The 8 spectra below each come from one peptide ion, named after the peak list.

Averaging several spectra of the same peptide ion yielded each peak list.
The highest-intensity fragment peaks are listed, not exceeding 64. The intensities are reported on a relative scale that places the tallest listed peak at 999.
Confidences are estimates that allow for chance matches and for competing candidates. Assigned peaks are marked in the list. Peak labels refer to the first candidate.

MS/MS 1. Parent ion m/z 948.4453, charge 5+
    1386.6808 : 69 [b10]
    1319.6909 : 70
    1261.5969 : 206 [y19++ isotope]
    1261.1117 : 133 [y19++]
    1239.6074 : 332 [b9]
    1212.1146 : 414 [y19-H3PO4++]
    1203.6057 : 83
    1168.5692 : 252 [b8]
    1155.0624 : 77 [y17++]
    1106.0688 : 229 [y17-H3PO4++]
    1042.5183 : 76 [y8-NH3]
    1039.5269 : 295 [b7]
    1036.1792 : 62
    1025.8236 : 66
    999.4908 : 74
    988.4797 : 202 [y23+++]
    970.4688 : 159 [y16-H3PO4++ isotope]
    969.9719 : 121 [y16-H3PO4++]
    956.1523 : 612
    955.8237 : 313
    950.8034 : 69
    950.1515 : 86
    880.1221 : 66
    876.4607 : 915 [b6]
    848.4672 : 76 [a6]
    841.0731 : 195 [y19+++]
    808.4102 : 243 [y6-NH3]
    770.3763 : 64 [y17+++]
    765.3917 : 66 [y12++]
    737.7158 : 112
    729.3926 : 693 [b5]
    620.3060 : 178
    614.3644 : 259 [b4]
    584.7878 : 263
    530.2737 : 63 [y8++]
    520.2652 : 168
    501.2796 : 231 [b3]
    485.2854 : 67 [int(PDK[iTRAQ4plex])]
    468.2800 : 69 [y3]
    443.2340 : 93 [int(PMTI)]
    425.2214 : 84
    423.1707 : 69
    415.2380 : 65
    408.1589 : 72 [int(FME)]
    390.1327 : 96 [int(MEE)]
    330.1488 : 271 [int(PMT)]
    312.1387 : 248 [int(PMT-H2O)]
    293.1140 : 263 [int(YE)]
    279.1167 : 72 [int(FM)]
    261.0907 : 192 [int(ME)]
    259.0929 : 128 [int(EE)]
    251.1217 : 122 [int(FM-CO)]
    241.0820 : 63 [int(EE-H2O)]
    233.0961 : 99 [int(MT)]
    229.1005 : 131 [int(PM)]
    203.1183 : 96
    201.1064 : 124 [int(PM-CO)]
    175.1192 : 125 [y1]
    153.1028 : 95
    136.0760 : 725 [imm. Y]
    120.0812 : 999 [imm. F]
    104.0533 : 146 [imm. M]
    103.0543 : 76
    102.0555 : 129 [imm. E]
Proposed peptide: [iTRAQ4plex]-LNEIDFYEAFMEEPMTIPDK[iTRAQ4plex]PNS[Phospho]EEEIVSFVEEHRR
P(correct): 95%
Other candidates: none
Elemental formula: C201[13C]6H314N49[15N]2O70PS2

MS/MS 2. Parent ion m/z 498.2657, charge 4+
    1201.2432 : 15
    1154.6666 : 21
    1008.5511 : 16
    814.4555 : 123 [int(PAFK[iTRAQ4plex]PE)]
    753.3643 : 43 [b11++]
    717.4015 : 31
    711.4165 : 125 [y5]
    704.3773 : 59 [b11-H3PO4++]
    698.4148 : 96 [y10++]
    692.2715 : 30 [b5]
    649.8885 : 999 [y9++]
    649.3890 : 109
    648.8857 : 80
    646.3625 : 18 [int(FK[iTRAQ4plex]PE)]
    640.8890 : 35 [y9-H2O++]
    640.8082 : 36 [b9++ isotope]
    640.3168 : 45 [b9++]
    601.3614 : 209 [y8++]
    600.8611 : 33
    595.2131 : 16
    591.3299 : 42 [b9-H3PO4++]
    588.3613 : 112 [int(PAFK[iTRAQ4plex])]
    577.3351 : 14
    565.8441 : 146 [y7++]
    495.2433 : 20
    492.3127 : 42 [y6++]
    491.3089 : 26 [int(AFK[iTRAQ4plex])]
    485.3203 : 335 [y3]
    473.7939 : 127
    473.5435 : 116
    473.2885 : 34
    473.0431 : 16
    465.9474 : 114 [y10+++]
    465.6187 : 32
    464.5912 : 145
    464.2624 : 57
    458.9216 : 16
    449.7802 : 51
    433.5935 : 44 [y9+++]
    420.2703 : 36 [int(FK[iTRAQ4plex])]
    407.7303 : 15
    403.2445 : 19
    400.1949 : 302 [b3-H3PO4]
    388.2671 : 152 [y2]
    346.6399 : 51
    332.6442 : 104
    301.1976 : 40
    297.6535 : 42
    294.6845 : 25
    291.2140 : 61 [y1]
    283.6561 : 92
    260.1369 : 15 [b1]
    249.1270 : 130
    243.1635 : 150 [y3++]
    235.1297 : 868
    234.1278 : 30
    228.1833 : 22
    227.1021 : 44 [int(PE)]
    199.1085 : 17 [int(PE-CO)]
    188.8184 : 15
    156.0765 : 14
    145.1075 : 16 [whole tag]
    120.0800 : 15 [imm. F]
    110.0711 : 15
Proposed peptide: [iTRAQ4plex]-DAS[Phospho]PPPAFK[iTRAQ4plex]PEPPK[iTRAQ4plex]
P(correct): 99%
Other candidates: none
Elemental formula: C81[13C]9H141N19[15N]3O26P

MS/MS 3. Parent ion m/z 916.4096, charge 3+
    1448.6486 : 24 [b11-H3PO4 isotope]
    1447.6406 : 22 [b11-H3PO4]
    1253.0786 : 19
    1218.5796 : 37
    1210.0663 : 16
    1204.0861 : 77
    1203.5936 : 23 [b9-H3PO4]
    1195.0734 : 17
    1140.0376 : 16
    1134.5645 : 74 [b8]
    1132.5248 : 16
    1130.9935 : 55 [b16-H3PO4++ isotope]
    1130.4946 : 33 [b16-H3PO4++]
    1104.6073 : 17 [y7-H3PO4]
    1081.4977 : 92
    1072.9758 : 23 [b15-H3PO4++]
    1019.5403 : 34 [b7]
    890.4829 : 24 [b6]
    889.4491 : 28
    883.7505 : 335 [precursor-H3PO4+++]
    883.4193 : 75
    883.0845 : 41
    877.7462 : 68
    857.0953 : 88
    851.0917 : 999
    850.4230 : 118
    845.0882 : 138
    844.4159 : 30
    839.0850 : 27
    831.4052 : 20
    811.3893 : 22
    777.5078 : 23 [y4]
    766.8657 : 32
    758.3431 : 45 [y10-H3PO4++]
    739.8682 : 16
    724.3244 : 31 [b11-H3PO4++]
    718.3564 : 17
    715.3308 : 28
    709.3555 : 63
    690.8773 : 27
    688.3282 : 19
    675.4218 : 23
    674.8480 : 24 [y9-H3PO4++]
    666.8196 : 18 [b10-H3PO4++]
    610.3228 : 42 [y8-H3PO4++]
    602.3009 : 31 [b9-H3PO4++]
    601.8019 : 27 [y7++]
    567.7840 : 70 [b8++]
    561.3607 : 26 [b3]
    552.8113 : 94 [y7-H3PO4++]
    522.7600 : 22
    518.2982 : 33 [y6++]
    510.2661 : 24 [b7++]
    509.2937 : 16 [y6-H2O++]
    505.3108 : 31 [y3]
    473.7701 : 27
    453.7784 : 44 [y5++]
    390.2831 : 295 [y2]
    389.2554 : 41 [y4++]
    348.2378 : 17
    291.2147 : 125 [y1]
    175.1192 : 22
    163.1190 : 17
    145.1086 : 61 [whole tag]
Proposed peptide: [iTRAQ4plex]-SGK[iTRAQ4plex]NSQEDS[Phospho]EDS[Phospho]EEK[iTRAQ4plex]DVK[iTRAQ4plex]
P(correct): 99%
Other candidates: none
Elemental formula: C94[13C]12H177N27[15N]4O49P2

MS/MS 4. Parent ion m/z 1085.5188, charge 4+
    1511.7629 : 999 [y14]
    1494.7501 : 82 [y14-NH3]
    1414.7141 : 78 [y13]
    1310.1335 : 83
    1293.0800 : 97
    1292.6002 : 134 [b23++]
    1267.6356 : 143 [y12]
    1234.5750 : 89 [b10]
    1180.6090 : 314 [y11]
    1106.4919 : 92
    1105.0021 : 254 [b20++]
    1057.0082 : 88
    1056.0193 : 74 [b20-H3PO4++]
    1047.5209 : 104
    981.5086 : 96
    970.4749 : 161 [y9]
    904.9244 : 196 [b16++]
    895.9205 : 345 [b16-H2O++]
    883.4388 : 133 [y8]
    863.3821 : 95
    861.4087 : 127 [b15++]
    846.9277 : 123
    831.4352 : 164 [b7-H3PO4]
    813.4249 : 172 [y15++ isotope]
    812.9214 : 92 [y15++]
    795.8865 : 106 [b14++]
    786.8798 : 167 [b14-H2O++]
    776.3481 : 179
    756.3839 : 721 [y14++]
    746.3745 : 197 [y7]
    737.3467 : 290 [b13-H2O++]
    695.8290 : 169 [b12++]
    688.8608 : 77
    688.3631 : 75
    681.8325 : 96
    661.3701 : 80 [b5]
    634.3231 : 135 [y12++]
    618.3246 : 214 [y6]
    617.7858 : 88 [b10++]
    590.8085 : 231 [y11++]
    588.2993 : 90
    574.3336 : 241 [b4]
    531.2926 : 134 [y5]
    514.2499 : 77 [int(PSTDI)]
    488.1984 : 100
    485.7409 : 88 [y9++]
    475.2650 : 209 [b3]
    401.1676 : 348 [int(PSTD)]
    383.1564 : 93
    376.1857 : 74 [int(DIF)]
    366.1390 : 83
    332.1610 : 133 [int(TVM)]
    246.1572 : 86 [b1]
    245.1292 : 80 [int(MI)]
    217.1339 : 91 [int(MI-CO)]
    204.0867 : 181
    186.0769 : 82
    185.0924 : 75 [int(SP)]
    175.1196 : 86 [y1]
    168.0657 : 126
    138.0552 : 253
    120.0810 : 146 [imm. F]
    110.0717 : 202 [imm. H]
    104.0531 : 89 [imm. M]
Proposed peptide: [iTRAQ4plex]-TTQVSTS[Phospho]PAHGVTVMSPSTDIFDMIPFSPISHQSPTSAR
P(correct): 85%
Other candidates: [iTRAQ4plex]-TTQVST[Phospho]SPAHGVTVMSPSTDIFDMIPFSPISHQSPTSAR [10%]
Elemental formula: C182[13C]3H293N49[15N]O64PS2

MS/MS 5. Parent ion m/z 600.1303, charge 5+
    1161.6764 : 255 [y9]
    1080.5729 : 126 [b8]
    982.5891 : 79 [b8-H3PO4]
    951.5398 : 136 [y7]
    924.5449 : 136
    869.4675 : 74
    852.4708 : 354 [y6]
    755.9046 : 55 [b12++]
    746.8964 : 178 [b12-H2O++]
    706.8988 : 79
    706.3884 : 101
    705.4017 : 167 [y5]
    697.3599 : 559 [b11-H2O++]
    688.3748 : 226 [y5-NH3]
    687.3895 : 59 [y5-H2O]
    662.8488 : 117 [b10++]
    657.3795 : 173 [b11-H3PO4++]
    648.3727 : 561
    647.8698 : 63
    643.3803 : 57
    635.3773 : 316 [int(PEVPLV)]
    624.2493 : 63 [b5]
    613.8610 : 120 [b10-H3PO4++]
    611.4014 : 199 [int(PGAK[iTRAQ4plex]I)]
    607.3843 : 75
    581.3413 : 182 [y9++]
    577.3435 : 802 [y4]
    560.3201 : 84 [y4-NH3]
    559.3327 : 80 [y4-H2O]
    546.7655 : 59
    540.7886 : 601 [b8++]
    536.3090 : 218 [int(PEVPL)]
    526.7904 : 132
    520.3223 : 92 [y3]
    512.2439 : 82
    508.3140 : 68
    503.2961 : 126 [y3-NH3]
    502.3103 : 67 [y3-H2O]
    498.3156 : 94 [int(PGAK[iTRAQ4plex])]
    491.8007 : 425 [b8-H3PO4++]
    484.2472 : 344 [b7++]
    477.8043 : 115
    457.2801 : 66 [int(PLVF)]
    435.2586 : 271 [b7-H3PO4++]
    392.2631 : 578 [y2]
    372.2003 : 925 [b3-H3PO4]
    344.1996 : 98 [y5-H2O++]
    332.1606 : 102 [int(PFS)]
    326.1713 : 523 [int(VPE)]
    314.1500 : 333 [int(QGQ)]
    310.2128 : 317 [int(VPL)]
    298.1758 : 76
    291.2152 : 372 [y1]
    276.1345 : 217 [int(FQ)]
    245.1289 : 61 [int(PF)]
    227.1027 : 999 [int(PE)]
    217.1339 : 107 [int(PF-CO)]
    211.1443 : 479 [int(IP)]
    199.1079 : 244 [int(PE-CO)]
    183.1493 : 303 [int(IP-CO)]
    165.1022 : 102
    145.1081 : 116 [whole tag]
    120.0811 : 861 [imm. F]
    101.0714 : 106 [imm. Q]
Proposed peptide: [iTRAQ4plex]-TGS[Phospho]PGAK[iTRAQ4plex]IPFSVPEVPLVFQGQTK[iTRAQ4plex]
P(correct): 95%
Other candidates: none
Elemental formula: C127[13C]9H219N31[15N]3O39P

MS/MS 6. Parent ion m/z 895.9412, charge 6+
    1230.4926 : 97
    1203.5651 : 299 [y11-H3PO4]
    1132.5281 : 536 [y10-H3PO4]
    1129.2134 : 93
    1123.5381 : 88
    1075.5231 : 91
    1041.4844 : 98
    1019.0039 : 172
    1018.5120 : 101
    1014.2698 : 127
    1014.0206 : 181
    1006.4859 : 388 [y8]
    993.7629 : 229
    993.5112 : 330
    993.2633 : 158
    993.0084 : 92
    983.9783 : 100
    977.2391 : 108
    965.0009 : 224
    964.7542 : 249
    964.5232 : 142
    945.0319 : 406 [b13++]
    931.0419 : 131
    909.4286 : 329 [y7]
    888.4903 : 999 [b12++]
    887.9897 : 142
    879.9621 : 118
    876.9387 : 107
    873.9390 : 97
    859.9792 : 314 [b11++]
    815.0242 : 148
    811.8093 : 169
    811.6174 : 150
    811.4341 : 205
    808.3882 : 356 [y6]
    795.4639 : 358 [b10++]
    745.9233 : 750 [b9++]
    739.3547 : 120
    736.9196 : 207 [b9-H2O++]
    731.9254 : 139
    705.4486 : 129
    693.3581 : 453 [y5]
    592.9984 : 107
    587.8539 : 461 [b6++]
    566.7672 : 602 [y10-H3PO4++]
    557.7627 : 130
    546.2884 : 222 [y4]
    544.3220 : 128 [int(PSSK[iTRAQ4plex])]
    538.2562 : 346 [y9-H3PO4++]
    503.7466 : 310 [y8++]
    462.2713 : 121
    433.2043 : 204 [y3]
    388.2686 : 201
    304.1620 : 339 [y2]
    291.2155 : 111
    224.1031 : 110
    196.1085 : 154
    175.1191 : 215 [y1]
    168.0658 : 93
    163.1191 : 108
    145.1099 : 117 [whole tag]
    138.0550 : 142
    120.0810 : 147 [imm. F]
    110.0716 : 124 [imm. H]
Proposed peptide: [iTRAQ4plex]-K[iTRAQ4plex]K[iTRAQ4plex]PC[Carbamidomethyl]LDTSQVEGIPSSK[iTRAQ4plex]PTLLANGDHGM[Oxidation]EGNNTAGS[Phospho]PTDFLEER
P(correct): 90%
Other candidates: none
Elemental formula: C213[13C]12H366N61[15N]4O80PS2

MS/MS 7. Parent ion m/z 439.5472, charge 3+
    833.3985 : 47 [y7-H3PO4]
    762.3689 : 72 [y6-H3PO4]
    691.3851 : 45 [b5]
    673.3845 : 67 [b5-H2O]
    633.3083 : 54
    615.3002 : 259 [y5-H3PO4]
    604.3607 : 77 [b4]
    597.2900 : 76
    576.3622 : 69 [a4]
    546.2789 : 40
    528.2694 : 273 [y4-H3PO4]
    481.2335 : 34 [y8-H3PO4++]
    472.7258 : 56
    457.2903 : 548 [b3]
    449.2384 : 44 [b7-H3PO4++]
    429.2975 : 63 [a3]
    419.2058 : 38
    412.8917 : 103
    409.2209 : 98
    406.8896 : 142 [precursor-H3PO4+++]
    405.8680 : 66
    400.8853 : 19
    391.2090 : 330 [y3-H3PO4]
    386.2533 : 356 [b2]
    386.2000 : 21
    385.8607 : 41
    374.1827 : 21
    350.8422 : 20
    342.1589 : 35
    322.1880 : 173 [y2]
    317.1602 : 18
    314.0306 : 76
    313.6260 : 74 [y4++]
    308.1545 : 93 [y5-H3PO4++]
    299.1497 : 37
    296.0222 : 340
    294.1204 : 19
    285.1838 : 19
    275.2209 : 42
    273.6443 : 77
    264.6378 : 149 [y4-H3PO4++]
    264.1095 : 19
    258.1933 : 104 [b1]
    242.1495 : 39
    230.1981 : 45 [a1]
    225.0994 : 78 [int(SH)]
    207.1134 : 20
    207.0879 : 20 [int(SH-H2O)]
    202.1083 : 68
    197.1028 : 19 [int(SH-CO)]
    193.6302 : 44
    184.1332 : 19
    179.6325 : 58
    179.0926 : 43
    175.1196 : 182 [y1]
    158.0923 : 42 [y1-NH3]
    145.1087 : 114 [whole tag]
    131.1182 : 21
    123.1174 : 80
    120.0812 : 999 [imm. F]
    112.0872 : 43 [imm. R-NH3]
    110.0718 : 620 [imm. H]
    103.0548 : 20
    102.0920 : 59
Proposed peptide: [iTRAQ4plex]-LQAFSHS[Phospho]FR
P(correct): 95%
Other candidates: [iTRAQ4plex]-LQAFS[Phospho]HSFR [5%]
Elemental formula: C54[13C]3H86N16[15N]O17P

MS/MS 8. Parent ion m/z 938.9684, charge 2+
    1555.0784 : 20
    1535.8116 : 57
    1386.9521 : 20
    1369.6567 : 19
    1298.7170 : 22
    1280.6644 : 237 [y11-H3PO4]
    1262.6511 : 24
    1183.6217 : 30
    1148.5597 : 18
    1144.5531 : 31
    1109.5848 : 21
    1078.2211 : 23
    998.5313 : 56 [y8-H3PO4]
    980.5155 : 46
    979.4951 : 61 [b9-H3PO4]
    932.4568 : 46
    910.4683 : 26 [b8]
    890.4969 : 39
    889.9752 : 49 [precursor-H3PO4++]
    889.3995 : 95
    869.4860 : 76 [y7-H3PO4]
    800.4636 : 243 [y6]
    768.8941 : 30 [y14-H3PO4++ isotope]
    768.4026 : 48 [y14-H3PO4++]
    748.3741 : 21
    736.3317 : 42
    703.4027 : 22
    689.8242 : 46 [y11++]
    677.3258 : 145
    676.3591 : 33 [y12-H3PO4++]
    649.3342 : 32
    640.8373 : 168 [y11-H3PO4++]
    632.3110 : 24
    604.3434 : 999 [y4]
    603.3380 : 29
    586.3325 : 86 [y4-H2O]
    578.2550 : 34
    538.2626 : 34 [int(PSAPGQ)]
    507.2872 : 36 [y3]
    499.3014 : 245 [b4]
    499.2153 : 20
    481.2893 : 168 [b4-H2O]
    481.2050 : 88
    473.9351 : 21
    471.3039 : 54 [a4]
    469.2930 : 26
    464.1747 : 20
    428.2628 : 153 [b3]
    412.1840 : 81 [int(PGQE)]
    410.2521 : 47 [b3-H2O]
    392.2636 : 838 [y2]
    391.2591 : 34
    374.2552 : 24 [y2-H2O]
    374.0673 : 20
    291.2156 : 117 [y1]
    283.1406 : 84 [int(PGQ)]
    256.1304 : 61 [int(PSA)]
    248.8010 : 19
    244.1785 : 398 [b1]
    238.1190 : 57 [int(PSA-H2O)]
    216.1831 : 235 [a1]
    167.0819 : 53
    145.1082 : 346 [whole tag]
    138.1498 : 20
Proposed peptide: [iTRAQ4plex]-VPSAPGQES[Phospho]PVPDTK[iTRAQ4plex]
P(correct): 99%
Other candidates: none
Elemental formula: C73[13C]6H130N19[15N]2O29P

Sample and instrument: Derived from Mus musculus. Fragmentation was done with HCD.